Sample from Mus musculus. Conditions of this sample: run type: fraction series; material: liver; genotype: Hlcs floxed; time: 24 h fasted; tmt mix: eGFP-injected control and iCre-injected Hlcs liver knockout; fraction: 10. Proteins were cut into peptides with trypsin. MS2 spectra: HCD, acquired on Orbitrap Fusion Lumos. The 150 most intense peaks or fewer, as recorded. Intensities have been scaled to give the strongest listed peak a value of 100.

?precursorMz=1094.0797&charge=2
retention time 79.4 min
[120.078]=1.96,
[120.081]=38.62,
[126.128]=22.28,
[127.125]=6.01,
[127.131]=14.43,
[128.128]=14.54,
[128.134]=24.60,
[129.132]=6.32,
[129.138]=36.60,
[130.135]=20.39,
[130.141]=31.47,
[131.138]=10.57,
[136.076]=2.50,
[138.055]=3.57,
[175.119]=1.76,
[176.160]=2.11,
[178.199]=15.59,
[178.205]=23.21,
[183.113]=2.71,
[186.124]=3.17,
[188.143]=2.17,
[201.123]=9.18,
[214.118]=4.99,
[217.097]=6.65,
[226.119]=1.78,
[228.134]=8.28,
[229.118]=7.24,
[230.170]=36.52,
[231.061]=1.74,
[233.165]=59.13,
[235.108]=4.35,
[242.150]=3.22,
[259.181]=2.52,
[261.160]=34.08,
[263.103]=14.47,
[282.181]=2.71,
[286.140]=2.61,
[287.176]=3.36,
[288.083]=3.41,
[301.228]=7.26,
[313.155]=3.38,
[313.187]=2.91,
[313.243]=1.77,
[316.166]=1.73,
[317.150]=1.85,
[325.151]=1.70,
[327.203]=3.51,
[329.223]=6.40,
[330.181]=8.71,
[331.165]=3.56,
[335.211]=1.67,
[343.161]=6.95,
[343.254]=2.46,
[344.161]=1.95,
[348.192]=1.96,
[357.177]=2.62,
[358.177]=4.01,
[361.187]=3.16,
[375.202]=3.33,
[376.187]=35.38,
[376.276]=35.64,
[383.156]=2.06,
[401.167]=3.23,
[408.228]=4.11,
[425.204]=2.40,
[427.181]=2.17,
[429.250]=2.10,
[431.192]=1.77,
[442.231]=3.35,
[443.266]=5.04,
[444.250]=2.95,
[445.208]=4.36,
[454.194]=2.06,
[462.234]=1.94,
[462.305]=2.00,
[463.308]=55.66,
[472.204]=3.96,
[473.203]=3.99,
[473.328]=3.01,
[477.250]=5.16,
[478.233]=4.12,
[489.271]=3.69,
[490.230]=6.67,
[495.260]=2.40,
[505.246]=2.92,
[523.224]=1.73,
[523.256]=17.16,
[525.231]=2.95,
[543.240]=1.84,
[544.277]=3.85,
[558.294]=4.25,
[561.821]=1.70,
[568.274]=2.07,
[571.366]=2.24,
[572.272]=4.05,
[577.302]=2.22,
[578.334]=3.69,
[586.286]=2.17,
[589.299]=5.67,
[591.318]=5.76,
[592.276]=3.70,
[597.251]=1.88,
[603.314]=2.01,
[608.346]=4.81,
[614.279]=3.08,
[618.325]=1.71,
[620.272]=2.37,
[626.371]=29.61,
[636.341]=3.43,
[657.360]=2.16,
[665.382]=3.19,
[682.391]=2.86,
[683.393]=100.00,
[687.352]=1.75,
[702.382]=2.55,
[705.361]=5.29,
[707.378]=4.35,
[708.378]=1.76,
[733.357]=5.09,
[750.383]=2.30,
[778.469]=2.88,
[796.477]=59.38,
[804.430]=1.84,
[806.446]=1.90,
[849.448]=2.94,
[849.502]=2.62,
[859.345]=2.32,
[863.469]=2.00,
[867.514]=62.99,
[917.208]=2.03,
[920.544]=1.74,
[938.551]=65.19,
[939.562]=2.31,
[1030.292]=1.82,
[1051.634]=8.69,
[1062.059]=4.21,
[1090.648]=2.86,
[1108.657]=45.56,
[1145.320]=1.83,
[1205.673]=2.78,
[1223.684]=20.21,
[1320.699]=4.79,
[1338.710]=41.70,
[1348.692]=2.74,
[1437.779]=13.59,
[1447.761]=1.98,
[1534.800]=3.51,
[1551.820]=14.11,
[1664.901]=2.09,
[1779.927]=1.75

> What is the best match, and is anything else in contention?
FLFDLNVDDGLAALGYSK(+229.16)
Est. probability: 99%
Close rivals: n/a

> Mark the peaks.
[(120.081, "immonium F"), (126.128, "reporter"), (127.125, "reporter"), (127.131, "reporter"), (128.128, "reporter"), (128.134, "reporter"), (129.132, "reporter"), (129.138, "reporter"), (130.135, "reporter"), (130.141, "reporter"), (131.138, "reporter"), (136.076, "immonium Y"), (186.124, "internal-NV-CO"), (201.123, "internal-DL-CO"), (214.118, "internal-NV"), (228.134, "internal-LN"), (229.118, "internal-DL"), (230.170, "whole tag"), (231.061, "internal-DD"), (233.165, "a2"), (235.108, "internal-FD-CO"), (242.150, "internal-GLA"), (261.160, "b2"), (263.103, "internal-FD"), (286.140, "internal-DGL"), (288.083, "internal-DDG"), (313.187, "internal-GLAA"), (327.203, "internal-LNV"), (343.161, "internal-DLN"), (357.177, "internal-DGLA"), (376.187, "internal-LFD"), (376.276, "y1"), (401.167, "internal-DDGL"), (408.228, "b3"), (442.231, "internal-DLNV"), (463.308, "y2"), (489.271, "internal-LFDL"), (490.230, "internal-FDLN"), (495.260, "a4"), (505.246, "b4-H2O"), (523.256, "b4"), (608.346, "a5"), (618.325, "b5-H2O"), (626.371, "y3"), (636.341, "b5"), (665.382, "y4-H2O"), (683.393, "y4"), (733.357, "b6-NH3"), (750.383, "b6"), (778.469, "y5-H2O"), (796.477, "y5"), (849.448, "b7"), (849.502, "y6-H2O"), (867.514, "y6"), (920.544, "y7-H2O"), (938.551, "y7"), (939.562, "y7 M+1"), (1051.634, "y8"), (1090.648, "y9-H2O"), (1108.657, "y9"), (1205.673, "y10-H2O"), (1223.684, "y10"), (1320.699, "y11-H2O"), (1338.710, "y11"), (1437.779, "y12"), (1534.800, "y13-NH3"), (1551.820, "y13"), (1664.901, "y14"), (1779.927, "y15")]